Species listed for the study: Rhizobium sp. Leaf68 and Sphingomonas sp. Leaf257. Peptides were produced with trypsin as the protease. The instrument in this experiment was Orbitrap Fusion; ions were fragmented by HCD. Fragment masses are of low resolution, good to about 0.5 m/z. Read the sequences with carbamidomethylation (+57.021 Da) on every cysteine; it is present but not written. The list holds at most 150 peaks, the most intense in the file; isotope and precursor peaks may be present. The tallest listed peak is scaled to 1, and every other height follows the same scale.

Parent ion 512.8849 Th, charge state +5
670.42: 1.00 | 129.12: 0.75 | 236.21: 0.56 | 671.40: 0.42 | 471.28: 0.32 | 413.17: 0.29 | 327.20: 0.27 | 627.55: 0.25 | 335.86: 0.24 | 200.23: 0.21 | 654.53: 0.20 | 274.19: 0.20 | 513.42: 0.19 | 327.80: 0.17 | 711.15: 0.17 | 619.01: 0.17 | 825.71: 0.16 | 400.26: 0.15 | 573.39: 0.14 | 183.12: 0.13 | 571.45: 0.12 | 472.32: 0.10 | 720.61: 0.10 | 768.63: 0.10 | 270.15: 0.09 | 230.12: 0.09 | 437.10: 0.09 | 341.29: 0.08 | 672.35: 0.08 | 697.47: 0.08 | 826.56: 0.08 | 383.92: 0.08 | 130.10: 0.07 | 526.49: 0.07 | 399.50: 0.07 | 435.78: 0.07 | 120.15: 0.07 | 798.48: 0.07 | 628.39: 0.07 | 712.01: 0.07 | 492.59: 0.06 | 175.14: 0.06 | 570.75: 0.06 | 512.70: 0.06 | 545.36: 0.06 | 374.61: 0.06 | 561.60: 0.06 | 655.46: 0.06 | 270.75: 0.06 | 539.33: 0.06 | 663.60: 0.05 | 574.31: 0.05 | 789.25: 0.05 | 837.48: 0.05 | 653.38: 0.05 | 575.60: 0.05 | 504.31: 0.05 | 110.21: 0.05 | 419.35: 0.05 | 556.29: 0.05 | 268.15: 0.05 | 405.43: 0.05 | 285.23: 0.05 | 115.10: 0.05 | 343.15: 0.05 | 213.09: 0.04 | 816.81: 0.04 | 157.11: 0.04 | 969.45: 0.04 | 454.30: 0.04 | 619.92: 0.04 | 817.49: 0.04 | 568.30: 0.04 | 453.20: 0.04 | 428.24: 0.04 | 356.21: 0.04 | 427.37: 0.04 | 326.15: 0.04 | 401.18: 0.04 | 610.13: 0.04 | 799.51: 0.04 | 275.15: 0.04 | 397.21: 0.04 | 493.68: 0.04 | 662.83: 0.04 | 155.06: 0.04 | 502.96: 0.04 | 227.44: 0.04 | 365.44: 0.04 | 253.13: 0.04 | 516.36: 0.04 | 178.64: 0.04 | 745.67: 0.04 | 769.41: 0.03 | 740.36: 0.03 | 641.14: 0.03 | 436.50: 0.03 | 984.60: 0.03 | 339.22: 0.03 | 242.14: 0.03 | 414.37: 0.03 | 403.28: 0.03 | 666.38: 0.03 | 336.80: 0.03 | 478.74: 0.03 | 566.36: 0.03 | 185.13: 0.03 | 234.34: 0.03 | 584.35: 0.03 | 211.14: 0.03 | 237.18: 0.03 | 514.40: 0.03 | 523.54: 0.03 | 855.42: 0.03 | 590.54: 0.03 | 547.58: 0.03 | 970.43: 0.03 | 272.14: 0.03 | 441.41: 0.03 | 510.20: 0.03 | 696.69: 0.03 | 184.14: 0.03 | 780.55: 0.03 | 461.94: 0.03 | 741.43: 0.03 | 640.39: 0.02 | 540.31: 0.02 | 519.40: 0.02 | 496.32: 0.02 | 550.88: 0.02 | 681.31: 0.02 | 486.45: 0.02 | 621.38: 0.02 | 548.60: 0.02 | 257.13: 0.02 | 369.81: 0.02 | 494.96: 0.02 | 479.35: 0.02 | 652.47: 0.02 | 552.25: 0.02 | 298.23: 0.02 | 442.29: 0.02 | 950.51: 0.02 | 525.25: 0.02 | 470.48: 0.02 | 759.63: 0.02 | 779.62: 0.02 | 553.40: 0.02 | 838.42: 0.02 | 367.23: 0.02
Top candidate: AKRDPIGVFHDALN[Deamidated]NIKPGIEVR
Confidence: weak
Could also be: AKRDPIGVFHDALNN[Deamidated]IKPGIEVR (very weak)
The doubt is over which residue is modified.
Matched peaks, assuming the first: imm. F at 120.15; y1 at 175.14; b2-NH3 at 183.12; b2 at 200.23; b4(2+) at 236.21; y2 at 274.19; y6(2+) at 335.86; b6(2+) at 341.29; y3 at 403.28; b4 at 471.28; b4 iso1 at 472.32; y4 at 516.36; b5 at 568.30; y5 at 573.39; y5 iso1 at 574.31; b11(2+) at 619.01; y11(2+) at 627.55; b12(2+) at 654.53; y6 at 670.42; y6 iso1 at 671.40; b13(2+) at 711.15; y13(2+) at 720.61; b14(2+) at 768.63; y7 at 798.48; y7 iso1 at 799.51; b15(2+) at 825.71; b8 at 837.48; b8 iso1 at 838.42; b9 at 984.60